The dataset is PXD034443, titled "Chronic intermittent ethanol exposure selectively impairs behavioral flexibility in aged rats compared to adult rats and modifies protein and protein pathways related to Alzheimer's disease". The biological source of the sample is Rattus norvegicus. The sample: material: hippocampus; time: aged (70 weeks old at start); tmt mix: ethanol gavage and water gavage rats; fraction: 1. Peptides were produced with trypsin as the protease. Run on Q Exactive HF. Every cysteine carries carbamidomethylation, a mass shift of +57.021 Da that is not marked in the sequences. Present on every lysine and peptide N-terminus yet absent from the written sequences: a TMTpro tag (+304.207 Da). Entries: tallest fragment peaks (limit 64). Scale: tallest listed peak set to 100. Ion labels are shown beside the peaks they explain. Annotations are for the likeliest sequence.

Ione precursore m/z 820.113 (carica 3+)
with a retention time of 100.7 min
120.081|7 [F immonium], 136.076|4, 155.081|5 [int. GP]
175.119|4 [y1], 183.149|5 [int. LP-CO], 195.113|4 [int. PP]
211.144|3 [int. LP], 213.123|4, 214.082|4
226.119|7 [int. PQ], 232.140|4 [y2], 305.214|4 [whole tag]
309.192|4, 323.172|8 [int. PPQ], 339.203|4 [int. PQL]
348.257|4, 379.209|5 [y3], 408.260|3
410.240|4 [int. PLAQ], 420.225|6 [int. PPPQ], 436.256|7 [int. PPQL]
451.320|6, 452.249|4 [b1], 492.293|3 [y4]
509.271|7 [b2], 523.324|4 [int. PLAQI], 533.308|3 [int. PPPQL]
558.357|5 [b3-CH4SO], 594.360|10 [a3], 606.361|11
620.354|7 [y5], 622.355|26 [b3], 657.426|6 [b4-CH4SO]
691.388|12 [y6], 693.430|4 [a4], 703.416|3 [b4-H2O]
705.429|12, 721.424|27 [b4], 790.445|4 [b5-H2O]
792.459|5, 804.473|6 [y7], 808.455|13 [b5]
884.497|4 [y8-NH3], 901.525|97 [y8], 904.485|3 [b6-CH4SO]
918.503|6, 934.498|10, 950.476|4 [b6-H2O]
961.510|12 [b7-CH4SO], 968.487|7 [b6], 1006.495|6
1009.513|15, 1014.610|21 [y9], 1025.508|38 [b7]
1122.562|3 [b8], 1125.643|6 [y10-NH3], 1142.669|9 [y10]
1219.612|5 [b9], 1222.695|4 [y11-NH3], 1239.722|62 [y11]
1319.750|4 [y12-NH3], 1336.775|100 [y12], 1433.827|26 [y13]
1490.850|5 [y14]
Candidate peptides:
1. M[Oxidation]GLVSCGPPPQLPLAQIFGR (firm, 99%)
Mods: oxidation on M1 | Molecular formula: C104[13C]7H181N27[15N]2O29S2 | Calculated mass: 2457.3197 Da | Matched intensity: 87% | Bond coverage: 19 of 19 | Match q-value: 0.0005 | Precursor neutral mass: 2457.317 Da | Stretches of unproven order: none